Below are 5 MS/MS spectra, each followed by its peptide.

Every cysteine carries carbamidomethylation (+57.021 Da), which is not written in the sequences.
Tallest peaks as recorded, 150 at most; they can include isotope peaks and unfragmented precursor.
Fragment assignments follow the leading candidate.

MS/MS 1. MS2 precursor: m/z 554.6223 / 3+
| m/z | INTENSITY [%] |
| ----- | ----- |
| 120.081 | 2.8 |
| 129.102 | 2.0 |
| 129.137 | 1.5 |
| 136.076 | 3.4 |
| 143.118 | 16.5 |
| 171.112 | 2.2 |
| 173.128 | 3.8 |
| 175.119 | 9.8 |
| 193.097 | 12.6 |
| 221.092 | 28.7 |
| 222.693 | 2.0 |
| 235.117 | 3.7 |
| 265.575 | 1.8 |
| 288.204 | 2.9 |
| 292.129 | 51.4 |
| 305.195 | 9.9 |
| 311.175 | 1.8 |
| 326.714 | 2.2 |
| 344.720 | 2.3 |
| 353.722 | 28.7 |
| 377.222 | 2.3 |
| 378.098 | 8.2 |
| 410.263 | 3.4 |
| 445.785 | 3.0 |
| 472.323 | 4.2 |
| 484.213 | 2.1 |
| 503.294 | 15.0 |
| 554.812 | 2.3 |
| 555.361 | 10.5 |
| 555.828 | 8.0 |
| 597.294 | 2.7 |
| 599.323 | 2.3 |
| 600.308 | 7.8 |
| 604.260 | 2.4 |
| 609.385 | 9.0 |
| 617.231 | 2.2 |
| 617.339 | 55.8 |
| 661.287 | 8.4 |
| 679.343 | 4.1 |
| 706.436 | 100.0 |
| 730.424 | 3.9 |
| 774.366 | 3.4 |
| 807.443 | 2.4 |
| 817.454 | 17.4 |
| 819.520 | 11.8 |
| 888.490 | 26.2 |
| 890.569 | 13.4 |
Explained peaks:
175.119 → y1
288.204 → y2
503.294 → y4
617.339 → y5
730.424 → y6
817.454 → y7
888.490 → y8
171.112 → b2
661.287 → b6
774.366 → b7
599.323 → y5-18
600.308 → y5-17
143.118 → a2
378.098 → internal DDM(ox)
ID: GLDDM(ox)LLASINSQIR, very strong
Chemical formula: C69H120N20O25S; Calculated monoisotopic mass: 1660.8454 Da

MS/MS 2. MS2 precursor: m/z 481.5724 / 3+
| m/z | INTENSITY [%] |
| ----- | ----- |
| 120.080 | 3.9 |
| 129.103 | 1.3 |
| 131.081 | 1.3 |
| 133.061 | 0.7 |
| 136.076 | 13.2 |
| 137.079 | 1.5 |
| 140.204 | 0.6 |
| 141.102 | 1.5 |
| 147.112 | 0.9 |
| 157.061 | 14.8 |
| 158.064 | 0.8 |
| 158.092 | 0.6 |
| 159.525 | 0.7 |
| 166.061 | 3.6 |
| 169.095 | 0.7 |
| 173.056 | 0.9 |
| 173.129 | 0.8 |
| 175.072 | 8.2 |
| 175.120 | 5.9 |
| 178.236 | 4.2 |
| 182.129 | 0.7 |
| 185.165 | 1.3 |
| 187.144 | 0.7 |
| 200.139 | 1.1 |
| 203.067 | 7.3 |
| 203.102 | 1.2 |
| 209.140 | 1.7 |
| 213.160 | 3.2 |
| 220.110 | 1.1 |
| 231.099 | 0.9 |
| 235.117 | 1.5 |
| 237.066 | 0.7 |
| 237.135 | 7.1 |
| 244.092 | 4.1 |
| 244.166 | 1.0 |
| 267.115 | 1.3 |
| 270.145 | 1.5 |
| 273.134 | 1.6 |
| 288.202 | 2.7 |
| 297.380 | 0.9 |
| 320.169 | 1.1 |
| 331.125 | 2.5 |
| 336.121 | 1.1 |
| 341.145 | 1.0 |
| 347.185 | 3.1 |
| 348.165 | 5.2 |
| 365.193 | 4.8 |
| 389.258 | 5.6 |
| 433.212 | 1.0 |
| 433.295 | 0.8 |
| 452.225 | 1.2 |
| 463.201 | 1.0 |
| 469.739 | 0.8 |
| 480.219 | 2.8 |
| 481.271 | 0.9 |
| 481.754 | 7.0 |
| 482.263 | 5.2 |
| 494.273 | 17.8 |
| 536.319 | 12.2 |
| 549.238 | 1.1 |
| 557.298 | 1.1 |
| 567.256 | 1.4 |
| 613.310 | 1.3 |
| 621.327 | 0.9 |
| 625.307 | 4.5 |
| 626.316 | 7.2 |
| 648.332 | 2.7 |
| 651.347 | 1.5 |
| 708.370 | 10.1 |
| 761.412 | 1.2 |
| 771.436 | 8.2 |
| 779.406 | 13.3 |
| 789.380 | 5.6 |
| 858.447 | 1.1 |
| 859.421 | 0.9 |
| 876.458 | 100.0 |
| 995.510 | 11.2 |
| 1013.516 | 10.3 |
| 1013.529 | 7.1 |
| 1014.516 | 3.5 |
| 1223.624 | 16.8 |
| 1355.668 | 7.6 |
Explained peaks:
175.120 → y1
288.202 → y2
389.258 → y3
536.319 → y4
651.347 → y5
708.370 → y6
779.406 → y7
876.458 → y8
1013.516 → y9
1355.668 → y12
203.067 → b2
331.125 → b3
567.256 → b5
158.092 → y1-17
858.447 → y8-18
859.421 → y8-17
995.510 → y9-18
1223.624 → y11-17
549.238 → b5-18
175.072 → a2
141.102 → internal PA-28
169.095 → internal PA
173.056 → internal GD
209.140 → internal VH-28
235.117 → internal HP
237.135 → internal VH
244.092 → internal DQ
341.145 → internal PAGD
365.193 → internal QVH
480.219 → internal DQVH
120.080 → Imm-F
1014.516 → y9 iso1
ID: SDQVHPAGDFTLR, very strong
Chemical formula: C62H95N19O21; Calculated monoisotopic mass: 1441.6950 Da

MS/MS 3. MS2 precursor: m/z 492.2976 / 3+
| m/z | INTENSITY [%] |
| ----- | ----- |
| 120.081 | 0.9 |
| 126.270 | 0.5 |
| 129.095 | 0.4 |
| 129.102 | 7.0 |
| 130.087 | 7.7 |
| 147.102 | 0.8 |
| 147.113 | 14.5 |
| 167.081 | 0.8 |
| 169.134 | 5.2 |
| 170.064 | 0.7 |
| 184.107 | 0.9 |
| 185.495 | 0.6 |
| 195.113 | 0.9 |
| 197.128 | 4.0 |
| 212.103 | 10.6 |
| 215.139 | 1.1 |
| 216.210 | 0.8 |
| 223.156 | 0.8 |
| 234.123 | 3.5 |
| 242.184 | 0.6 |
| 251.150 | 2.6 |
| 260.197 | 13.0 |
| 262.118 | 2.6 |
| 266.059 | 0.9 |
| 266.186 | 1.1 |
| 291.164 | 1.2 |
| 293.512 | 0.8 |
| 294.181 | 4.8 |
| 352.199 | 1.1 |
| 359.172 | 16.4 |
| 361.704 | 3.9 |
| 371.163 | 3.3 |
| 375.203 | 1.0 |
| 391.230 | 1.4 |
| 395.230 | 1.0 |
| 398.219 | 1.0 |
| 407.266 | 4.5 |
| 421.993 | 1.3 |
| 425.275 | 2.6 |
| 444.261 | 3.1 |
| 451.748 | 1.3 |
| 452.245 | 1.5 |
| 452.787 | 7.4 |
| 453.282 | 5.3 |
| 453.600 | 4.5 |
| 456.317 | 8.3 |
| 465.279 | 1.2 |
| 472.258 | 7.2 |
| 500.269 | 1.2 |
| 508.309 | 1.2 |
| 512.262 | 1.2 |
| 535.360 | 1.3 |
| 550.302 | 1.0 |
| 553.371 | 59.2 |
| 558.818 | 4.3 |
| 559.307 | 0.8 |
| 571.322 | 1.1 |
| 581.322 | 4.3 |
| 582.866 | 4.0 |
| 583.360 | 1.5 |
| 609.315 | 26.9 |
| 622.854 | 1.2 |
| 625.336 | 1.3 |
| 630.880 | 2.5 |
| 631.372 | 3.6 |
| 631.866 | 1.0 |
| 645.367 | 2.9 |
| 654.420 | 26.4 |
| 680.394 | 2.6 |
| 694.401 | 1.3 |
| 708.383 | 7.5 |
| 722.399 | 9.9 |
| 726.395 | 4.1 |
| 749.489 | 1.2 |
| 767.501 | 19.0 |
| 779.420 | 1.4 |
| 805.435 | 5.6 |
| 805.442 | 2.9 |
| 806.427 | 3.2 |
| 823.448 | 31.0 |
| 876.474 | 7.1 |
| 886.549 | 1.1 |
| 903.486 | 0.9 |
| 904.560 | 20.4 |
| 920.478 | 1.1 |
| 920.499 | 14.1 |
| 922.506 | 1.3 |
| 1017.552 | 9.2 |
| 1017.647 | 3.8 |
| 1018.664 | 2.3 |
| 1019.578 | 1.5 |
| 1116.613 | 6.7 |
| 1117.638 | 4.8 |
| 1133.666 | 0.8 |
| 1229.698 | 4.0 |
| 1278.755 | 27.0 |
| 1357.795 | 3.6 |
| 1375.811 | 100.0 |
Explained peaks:
147.113 → y1
260.197 → y2
456.317 → y4
553.371 → y5
654.420 → y6
767.501 → y7
904.560 → y8
452.787 → y8(2+)
1017.647 → y9
582.866 → y10(2+)
1278.755 → y11
1375.811 → y12
197.128 → b2
571.322 → b5
708.383 → b6
922.506 → b8
1019.578 → b9
1116.613 → b10
558.818 → b10(2+)
129.102 → y1-18
130.087 → y1-17
242.184 → y2-18
749.489 → y7-18
886.549 → y8-18
630.880 → y11-18(2+)
631.372 → y11-17(2+)
1357.795 → y12-18
550.302 → b10-17(2+)
169.134 → a2
184.107 → internal PN-28
195.113 → internal PP
212.103 → internal PN
215.139 → internal LT
223.156 → internal LH-28
234.123 → internal NF-28
251.150 → internal LH
262.118 → internal NF
294.181 → internal PPV
352.199 → internal HLT
359.172 → internal PNF
375.203 → internal NFL
395.230 → internal TPPV
398.219 → internal FLH
407.266 → internal PPVI
465.279 → internal LHLT
472.258 → internal PNFL
512.262 → internal NFLH
609.315 → internal PNFLH
722.399 → internal PNFLHL
120.081 → Imm-F
ID: VPNFLHLTPPVIK, very strong
Chemical formula: C72H115N17O16; Calculated monoisotopic mass: 1473.8708 Da

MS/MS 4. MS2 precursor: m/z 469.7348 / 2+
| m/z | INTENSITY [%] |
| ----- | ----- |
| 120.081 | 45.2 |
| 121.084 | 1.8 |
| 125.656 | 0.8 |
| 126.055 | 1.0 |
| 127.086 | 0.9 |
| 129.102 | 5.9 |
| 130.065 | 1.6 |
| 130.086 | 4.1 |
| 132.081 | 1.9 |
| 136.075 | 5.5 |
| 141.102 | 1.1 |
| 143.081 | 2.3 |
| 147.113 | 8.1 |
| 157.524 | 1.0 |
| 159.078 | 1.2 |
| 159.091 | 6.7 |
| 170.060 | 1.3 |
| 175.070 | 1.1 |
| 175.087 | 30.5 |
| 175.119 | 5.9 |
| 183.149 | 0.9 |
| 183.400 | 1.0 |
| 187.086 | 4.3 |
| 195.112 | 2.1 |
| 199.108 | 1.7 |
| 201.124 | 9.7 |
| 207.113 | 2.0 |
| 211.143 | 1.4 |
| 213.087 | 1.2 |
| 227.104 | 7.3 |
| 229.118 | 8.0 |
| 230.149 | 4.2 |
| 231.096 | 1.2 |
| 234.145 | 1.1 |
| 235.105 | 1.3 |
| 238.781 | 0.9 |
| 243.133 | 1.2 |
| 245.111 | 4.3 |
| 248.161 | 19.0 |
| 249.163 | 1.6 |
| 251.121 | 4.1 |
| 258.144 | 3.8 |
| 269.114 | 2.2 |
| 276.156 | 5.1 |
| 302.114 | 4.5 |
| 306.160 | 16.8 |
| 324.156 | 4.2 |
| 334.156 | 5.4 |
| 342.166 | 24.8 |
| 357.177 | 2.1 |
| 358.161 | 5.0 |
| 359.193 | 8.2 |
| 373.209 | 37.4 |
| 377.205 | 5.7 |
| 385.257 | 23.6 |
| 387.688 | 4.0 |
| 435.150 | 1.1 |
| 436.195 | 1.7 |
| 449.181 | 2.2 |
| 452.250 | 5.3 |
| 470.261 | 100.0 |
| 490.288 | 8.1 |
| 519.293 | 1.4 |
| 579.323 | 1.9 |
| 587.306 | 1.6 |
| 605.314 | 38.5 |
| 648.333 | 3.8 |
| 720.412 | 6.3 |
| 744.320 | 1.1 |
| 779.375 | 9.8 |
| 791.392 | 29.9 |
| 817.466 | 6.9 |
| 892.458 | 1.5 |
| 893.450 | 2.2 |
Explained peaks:
147.113 → y1
248.161 → y2
377.205 → y3
490.288 → y4
605.314 → y5
791.392 → y6
334.156 → b2
449.181 → b3
129.102 → y1-18
130.086 → y1-17
230.149 → y2-18
359.193 → y3-18
587.306 → y5-18
387.688 → y6-17(2+)
306.160 → a2
201.124 → internal DI-28
213.087 → internal ET-18
229.118 → internal DI
231.096 → internal ET
243.133 → internal IE
302.114 → internal WD
358.161 → internal DIE
120.081 → Imm-F
159.091 → Imm-W
121.084 → Imm-F iso1
249.163 → y2 iso1
ID: FWDIETK, very strong
Chemical formula: C45H63N9O13; Calculated monoisotopic mass: 937.4545 Da

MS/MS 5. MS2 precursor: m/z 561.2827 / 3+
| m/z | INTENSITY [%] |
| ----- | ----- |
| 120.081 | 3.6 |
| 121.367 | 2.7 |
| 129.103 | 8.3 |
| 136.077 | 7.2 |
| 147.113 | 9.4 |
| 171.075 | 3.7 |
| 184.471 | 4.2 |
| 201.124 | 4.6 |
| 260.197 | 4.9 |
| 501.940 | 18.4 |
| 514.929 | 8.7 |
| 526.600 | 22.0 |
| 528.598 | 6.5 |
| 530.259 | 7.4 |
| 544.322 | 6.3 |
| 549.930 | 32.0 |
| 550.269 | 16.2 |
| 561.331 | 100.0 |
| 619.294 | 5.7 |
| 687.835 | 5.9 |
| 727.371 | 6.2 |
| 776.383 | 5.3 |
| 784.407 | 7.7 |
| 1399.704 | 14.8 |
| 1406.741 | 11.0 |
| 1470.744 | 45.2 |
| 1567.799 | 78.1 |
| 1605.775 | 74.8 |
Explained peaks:
147.113 → y1
260.197 → y2
1399.704 → y11
1470.744 → y12
1567.799 → y13
784.407 → y13(2+)
129.103 → y1-18
1406.741 → y12-64
ID: NPAEREEM(ox)LQHALK, strong
Chemical formula: C70H116N22O24S; Calculated monoisotopic mass: 1680.8254 Da

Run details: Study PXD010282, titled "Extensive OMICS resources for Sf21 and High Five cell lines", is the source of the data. Organisms in this study: Spodoptera frugiperda and Trichoplusia ni. Enzymatic digestion was performed using trypsin. Fragments with a clear isotope pattern were recalculated as singly charged ions.